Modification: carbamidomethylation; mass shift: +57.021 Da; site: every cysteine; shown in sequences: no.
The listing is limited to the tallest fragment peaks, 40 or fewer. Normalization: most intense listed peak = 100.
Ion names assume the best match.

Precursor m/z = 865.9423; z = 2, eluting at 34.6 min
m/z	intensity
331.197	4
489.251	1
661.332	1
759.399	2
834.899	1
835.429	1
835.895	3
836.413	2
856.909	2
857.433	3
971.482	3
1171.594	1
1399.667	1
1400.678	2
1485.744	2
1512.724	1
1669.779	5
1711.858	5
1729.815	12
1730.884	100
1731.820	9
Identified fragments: 331.197 y3, 489.251 b5, 661.332 b7, 857.433 prec-NH3++, 971.482 y9, 1171.594 y11, 1400.678 b14, 1730.884 prec
Peptide candidates:
1. KAGTMATVGTTSFFPSK, 0.90
Modified residues: none
Molecular formula: C77H123N19O24S
Calculated monoisotopic mass: 1729.8709 Da
Precursor error: -0.5 ppm
Matched intensity: 72%
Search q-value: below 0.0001
Neutral mass: 1729.870 Da

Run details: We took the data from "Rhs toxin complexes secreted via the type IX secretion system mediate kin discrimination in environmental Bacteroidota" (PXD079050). The sample was sourced from Chryseobacterium nematophagum. Overnight culture supernatants were filtered and proteins precipitated with TCA, then digested with trypsin by FASP. Peptides were run by nanoLC on a C18 Aurora column coupled to a timsTOF HT in DDA-PASEF mode. Protease for the digest: trypsin. The peptides were measured on timsTOF HT.